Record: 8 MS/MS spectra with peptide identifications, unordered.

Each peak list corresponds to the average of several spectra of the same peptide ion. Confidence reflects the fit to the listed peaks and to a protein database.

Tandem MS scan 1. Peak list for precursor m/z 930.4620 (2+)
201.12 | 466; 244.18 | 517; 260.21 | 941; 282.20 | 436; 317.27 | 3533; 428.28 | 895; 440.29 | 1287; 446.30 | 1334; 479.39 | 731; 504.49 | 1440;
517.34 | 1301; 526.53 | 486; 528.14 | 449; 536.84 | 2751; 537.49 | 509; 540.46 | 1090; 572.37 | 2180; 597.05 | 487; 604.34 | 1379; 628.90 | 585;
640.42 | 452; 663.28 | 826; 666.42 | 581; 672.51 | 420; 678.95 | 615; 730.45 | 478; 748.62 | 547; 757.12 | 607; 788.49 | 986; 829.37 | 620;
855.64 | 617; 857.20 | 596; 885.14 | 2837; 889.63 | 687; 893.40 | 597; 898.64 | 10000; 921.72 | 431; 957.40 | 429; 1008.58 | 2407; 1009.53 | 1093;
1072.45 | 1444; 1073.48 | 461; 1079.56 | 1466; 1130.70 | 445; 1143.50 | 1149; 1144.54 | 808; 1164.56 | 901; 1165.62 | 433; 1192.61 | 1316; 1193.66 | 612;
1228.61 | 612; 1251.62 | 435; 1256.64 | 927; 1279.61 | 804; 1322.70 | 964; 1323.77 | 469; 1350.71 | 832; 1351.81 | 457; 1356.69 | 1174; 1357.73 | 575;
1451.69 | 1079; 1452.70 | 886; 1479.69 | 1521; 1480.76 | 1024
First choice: M[Oxidation]AERPEVQDALSAEGLK (0.99)
Assignments: 260.21 (y2 +LK), 317.27 (y3 +G), 446.30 (y4 +E), 517.34 (y5 +A), 604.34 (y6 +S), 788.49 (y8 +AL), 1130.70 (y11 +VQD), 1356.69 (y13 +PE), 678.95 (y13^2+), 757.12 (y14^2+ +R), 730.45 (b6), 829.37 (b7 +V), 957.40 (b8 +Q), 479.39 (b8^2+), 1072.45 (b9 +D), 536.84 (b9^2+), 1143.50 (b10 +A), 572.37 (b10^2+), 1256.64 (b11 +L), 628.90 (b11^2+), 428.28 (y4-H2O), 201.12 (b2-H2O), 1228.61 (a11), 921.72 (precursor-H2O^2+), 1073.48 (b9 M+1), 1144.54 (b10 M+1), 1357.73 (y13 M+1)

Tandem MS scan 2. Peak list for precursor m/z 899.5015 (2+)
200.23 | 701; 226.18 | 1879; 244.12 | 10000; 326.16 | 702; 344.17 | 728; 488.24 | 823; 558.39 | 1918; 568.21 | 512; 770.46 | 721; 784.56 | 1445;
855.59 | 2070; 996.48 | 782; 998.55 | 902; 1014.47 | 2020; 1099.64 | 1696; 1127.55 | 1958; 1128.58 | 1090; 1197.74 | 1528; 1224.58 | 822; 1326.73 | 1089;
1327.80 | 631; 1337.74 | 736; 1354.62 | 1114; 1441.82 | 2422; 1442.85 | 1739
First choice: DQIDEVDKALLNLLAK (0.99)
Assignments: 558.39 (y5), 784.56 (y7 +LL), 855.59 (y8 +A), 1197.74 (y11 +VDK), 1326.73 (y12 +E), 1441.82 (y13 +D), 244.12 (b2 +DQ), 1014.47 (b9), 1127.55 (b10 +L), 1354.62 (b12 +LN), 200.23 (y2-H2O), 226.18 (b2-H2O), 996.48 (b9-H2O), 1337.74 (b12-NH3), 1099.64 (a10), 1128.58 (b10 M+1), 1327.80 (y12 M+1), 1442.85 (y13 M+1)

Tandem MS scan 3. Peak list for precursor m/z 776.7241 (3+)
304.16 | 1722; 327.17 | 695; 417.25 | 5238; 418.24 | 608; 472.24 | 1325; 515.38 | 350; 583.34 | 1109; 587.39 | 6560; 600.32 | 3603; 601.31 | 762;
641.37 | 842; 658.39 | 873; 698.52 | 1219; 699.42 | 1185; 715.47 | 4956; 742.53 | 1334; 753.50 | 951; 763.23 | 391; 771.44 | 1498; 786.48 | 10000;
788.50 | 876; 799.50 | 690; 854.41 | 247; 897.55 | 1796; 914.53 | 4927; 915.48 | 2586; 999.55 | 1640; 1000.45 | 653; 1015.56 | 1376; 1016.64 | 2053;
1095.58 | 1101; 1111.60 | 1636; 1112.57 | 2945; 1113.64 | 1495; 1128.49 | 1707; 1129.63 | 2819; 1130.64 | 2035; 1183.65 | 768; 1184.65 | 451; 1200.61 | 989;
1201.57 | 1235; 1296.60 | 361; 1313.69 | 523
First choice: PINFQGLGGDEANTQAQGILER (0.99)
Assignments: 304.16 (y2 +ER), 417.25 (y3 +L), 587.39 (y5 +GI), 715.47 (y6 +Q), 786.48 (y7 +A), 914.53 (y8 +Q), 1015.56 (y9 +T), 1129.63 (y10 +N), 1200.61 (y11 +A), 472.24 (b4), 999.55 (b10), 1128.49 (b11 +E), 1313.69 (b13 +AN), 897.55 (y8-NH3), 1111.60 (y10-H2O), 1112.57 (y10-NH3), 1183.65 (y11-NH3), 583.34 (b5-NH3), 753.50 (b7-NH3), 1296.60 (b13-NH3), 799.50 (a8), 600.32 (b5 or b12^2+), 742.53 (y14-H2O^2+ or a7), 418.24 (y3 M+1), 915.48 (y8 M+1), 1000.45 (b10 M+1), 1113.64 (y10-NH3 M+1), 1130.64 (y10 M+1), 1184.65 (y11-NH3 M+1)

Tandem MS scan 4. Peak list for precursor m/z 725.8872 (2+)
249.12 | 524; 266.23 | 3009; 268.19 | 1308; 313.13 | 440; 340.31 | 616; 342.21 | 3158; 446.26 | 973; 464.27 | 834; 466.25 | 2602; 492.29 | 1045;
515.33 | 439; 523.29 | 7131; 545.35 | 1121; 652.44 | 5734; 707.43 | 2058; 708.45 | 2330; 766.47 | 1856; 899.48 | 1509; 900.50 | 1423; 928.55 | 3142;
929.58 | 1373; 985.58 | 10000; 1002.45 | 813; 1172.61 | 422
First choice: Q[Gln->pyro-Glu]PAWGYISALDL[Label:13C(6)]K (0.90)
Assignments: 266.23 (y2 +L[Label:13C(6)]K), 652.44 (y6), 928.55 (y8 +YI), 985.58 (y9 +G), 466.25 (b4), 523.29 (b5 +G), 249.12 (y2-NH3), 929.58 (y8 M+1)

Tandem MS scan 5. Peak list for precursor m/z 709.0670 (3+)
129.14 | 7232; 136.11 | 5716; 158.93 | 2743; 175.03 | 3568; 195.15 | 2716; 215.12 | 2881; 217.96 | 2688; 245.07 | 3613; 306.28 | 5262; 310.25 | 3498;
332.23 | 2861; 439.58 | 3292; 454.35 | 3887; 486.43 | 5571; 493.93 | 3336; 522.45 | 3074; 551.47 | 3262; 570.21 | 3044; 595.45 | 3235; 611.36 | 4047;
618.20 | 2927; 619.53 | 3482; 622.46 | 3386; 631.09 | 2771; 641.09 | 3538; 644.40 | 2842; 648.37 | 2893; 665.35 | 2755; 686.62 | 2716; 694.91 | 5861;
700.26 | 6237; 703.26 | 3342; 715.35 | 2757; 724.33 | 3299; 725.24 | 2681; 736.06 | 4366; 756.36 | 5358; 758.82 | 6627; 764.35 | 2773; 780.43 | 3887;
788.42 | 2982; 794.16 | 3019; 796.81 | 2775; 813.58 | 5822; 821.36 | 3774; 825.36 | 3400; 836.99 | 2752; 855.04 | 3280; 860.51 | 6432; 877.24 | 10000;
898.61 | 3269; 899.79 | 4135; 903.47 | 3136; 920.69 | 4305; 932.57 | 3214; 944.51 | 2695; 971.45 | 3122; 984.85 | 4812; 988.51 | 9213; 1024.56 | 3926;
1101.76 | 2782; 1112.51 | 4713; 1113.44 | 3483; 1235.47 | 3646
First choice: DEKPQLSLLLQVLTDEKR (0.90)
Assignments: 175.03 (y1 +R), 648.37 (y5), 860.51 (y7 +VL), 988.51 (y8 +Q), 1101.76 (y9 +L), 551.47 (y9^2+), 764.35 (y13^2+), 877.24 (y15^2+ +PQ), 245.07 (b2 +DE), 1024.56 (b9), 780.43 (b7-H2O), 703.26 (precursor-H2O^3+)

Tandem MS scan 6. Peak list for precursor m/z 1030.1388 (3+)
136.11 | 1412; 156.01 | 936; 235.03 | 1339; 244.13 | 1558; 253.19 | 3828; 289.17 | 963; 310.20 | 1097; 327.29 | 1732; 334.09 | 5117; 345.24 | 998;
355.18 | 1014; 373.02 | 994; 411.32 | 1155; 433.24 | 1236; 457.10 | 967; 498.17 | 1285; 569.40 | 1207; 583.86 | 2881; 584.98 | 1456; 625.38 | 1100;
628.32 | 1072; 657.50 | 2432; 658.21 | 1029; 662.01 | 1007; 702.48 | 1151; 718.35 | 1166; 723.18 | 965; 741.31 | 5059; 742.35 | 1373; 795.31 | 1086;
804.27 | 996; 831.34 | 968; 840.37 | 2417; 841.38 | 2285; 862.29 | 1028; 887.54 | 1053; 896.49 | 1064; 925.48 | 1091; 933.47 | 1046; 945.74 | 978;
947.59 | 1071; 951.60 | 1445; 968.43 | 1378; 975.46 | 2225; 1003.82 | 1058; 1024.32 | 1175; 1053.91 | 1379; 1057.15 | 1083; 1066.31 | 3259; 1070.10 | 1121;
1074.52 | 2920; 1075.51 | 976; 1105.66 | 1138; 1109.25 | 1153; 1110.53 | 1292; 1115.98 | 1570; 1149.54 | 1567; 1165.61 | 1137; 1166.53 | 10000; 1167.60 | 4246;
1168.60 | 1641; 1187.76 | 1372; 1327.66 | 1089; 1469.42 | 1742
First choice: DAFVQGEDIVLSEENEFPTQVGDASGTPH (0.99)
Assignments: 156.01 (y1 +H), 253.19 (y2 +P), 411.32 (y4 +GT), 498.17 (y5 +S), 569.40 (y6 +A), 741.31 (y8 +GD), 840.37 (y9 +V), 968.43 (y10 +Q), 1166.53 (y12 +PT), 583.86 (y12^2+), 657.50 (y13^2+ +F), 951.60 (y18^2+), 334.09 (b3 +DAF), 433.24 (b4 +V), 862.29 (b8), 975.46 (b9 +I), 1074.52 (b10 +V), 1149.54 (y12-NH3), 1115.98 (b20-H2O^2+), 1165.61 (b21-H2O^2+), 1024.32 (precursor-H2O^3+), 742.35 (y8 M+1), 1075.51 (b10 M+1), 1167.60 (y12 M+1)

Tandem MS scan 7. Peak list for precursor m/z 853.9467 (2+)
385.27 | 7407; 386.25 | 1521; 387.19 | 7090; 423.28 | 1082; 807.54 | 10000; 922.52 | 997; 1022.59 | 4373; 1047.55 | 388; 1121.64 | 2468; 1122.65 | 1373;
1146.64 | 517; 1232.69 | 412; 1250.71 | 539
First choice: Q[Gln->pyro-Glu]QFAQVTNPPIDPLR (0.90)
Assignments: 385.27 (y3 +PLR), 807.54 (y7), 1022.59 (y9 +TN), 1121.64 (y10 +V), 387.19 (b3 +Q[Gln->pyro-Glu]QF), 1232.69 (y11-NH3), 386.25 (y3 M+1), 1122.65 (y10 M+1)

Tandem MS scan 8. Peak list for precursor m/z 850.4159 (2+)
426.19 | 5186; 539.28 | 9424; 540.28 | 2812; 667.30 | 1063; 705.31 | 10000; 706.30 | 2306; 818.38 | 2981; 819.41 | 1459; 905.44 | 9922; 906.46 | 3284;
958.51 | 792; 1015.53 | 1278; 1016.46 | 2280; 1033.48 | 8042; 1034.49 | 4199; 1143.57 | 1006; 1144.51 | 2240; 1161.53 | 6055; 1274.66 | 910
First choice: Q[Gln->pyro-Glu]ISNLQQSISDAEQR (0.90)
Assignments: 705.31 (y6), 818.38 (y7 +I), 905.44 (y8 +S), 1033.48 (y9 +Q), 1161.53 (y10 +Q), 1274.66 (y11 +L), 426.19 (b4), 539.28 (b5 +L), 667.30 (b6 +Q), 1015.53 (y9-H2O), 1016.46 (y9-NH3), 1143.57 (y10-H2O), 1144.51 (y10-NH3), 540.28 (b5 M+1), 706.30 (y6 M+1), 819.41 (y7 M+1), 906.46 (y8 M+1), 1034.49 (y9 M+1)

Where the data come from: Sampled organism(s): Escherichia coli. Fragmentation: HCD. Fragment tolerance: 0.5 m/z.